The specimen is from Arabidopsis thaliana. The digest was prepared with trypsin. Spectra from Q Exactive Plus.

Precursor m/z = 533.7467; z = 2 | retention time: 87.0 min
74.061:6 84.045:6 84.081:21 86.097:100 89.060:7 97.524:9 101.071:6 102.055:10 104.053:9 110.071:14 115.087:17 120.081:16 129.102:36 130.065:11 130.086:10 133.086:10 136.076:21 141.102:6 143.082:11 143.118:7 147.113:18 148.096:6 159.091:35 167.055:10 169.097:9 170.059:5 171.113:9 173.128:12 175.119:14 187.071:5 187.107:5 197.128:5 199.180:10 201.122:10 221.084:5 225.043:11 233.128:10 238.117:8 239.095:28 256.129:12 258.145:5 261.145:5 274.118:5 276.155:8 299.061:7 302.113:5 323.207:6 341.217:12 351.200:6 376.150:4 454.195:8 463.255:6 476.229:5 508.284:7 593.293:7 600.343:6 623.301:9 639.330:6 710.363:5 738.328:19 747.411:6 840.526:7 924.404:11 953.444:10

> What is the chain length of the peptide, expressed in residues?
It has 9 residues.

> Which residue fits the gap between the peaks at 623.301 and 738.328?
It works out to 115.027, which fits aspartate (D) (residue mass 115.027).

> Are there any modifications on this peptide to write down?
Modifications to report: none.

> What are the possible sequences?
1. AAWDFAEEK: 0.99

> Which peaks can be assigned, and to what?
| m/z | ion |
|---|---|
| 84.045 | imm E-H2O |
| 84.081 | imm K-NH3 |
| 102.055 | imm E |
| 115.087 | a2 |
| 120.081 | imm F |
| 129.102 | y1-H2O |
| 130.086 | y1-NH3 |
| 143.082 | b2 |
| 147.113 | y1 |
| 159.091 | imm W |
| 258.145 | y2-H2O |
| 276.155 | y2 |
| 454.195 | y7-NH3++ |
| 476.229 | y4 |
| 623.301 | y5 |
| 738.328 | y6 |
| 924.404 | y7 |

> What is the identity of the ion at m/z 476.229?
mz=476.229; ion=y4; description=the last 4 residues (AEEK), charge 1+

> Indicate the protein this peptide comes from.
Dihydroflavonol 4-reductase (DFRA, P51102), residues 173 to 181; number of other genes with the same peptide: 4.